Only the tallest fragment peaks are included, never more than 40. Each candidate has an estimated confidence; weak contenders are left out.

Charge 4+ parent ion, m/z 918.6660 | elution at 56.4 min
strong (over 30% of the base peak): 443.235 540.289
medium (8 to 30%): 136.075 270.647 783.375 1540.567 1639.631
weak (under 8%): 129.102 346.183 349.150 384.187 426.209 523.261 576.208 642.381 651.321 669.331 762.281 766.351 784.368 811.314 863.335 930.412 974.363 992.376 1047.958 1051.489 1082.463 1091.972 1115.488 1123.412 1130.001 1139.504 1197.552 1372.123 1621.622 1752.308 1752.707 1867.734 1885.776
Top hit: EGNDFYHEMTDSNVIDKVSLVYGQM(+15.99)NEPPGNR - very strong
Mods: oxidation on M25; Calculated monoisotopic mass: 3670.6304 Da; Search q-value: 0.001; Precursor neutral mass: 3670.635 Da
Fragment ions: Y immonium (136.075), y5^2+ (270.647), y3 (346.183), internal YGQ (349.150), y4-NH3 (426.209), y4 (443.235), y5-NH3 (523.261), y5 (540.289), y6-H2O (651.321), y6 (669.331), b13-NH3^2+ (762.281), y7-NH3 (766.351), y7 (783.375), b14-H2O^2+ (811.314), b7 (863.335), y8 (930.412), b8-H2O (974.363), b8 (992.376), b18^2+ (1047.958), y10-CH4SO (1051.489), b19-H2O^2+ (1082.463), y10 (1115.488), b9 (1123.412), b20-NH3^2+ (1139.504), b21^2+ (1197.552), b13 (1540.567), b14-H2O (1621.622), b14 (1639.631), b15 (1752.707), b16 (1867.734)

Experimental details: The sample analysed here came from Escherichia coli. E. coli K-12 lysate SEC-fractionated, crosslinked with DSS, pooled, reduced/alkylated, LysC/trypsin digested, SCX and hSAX fractionated; nano-RP C18 50 cm LC, Q Exactive HF (or Fusion Lumos), top10 stepped-HCD, precursors z=3-6. The sample: material: Fanconi anaemia monoubiquitin ligase complex; extract: SCX fractionation; fraction: SCX 16. The peptides result from digestion with trypsin.